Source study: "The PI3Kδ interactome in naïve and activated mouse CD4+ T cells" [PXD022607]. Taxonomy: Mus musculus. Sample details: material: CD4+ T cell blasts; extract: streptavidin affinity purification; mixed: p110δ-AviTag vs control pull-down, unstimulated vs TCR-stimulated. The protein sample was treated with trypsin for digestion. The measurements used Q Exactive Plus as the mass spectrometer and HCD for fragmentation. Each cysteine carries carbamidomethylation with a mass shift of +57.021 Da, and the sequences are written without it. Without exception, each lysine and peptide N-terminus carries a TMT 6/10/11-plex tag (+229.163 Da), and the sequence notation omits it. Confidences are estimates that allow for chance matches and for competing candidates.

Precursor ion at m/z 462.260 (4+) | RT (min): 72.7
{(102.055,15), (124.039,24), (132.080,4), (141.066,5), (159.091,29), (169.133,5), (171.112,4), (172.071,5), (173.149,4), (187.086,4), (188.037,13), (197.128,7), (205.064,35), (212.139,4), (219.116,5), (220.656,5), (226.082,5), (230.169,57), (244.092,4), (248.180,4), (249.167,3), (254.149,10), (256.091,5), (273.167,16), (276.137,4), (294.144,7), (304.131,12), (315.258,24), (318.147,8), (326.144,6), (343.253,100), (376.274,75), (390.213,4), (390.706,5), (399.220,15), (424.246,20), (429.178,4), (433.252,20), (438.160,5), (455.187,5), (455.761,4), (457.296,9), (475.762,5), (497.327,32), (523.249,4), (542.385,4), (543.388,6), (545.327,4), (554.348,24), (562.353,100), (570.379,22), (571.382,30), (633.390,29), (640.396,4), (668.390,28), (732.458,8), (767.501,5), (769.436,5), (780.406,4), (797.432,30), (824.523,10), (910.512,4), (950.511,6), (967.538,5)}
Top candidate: LPGGNEIGM(ox)VAWK (very high)
Modifications: oxidation on M9; Backbone bonds with an ion: 11 of 12; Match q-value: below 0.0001; Stretches of unproven order: P2-G3
Assigned peaks: 376.27 = y1, 562.35 = y2, 633.39 = y3, 732.46 = y4, 343.25 = b1, 497.33 = b3, 554.35 = b4, 668.39 = b5, 797.43 = b6, 910.51 = b7, 967.54 = b8, 545.33 = y2-NH3, 273.17 = y2-NH3^2, 780.41 = b6-NH3, 950.51 = b8-NH3, 315.26 = a1, 640.40 = a5, 769.44 = a6, 171.11 = int. IG, 172.07 = int. GN, 205.06 = int. GM(ox), 226.08 = int. NE-H2O, 244.09 = int. NE, 304.13 = int. GM(ox)V, 318.15 = int. IGM(ox), 326.14 = int. PGGN, 455.19 = int. PGGNE, 102.06 = imm(E), 159.09 = imm(W), 230.17 = cleaved tag